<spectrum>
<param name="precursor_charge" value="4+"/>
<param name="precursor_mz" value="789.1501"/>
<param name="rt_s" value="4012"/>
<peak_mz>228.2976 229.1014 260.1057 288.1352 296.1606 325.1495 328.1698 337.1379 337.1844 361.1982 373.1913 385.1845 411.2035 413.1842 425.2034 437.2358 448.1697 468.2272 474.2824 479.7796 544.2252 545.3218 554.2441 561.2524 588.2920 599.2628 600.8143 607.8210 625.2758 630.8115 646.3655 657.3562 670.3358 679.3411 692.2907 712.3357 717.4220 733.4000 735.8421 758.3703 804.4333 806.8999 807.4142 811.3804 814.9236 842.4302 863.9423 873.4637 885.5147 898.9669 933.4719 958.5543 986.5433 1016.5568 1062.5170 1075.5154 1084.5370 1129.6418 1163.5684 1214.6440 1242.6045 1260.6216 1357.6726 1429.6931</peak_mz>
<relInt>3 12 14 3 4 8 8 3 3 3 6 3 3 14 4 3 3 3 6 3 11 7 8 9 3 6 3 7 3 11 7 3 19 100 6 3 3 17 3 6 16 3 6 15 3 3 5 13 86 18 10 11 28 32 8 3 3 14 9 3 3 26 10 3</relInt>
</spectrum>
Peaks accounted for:
- 361.1982: y2 +WR
- 474.2824: y3 +I
- 545.3218: y4 +A
- 646.3655: y5 +T
- 733.4000: y6 +S
- 804.4333: y7 +A
- 933.4719: y8 +E
- 1062.5170: y9 +E
- 1163.5684: y10 +T
- 1260.6216: y11 +P
- 630.8115: y11++
- 1357.6726: y12 +P
- 679.3411: y12++
- 1084.5370: y20++
- 588.2920: b5
- 873.4637: b8 +TLA
- 437.2358: b8++
- 986.5433: b9 +L
- 1214.6440: b11 +PM
- 607.8210: b11++
- 657.3562: b12++ +V
- 814.9236: b15++ +AN[Ammonia-loss]F
- 898.9669: b17++ +PA
- 1242.6045: y11-H2O
- 670.3358: y12-H2O++
- 1075.5154: y20-H2O++
- 958.5543: a9
- 229.1014: internal PM
- 296.1606: internal PPT
- 328.1698: internal PMV
- 413.1842: internal AN[Ammonia-loss]FP
- 425.2034: internal PPTE
- 554.2441: internal PPTEE
Match: RKGMDTLALPMVAN[Ammonia-loss]FPAPPTEEASTAIWR (confidence 70%)

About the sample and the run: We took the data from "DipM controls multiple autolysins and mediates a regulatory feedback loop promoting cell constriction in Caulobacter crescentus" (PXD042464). Sample origin: Caulobacter vibrioides. The digesting enzyme was trypsin. The measurements used Q Exactive Plus as the mass spectrometer and HCD for fragmentation.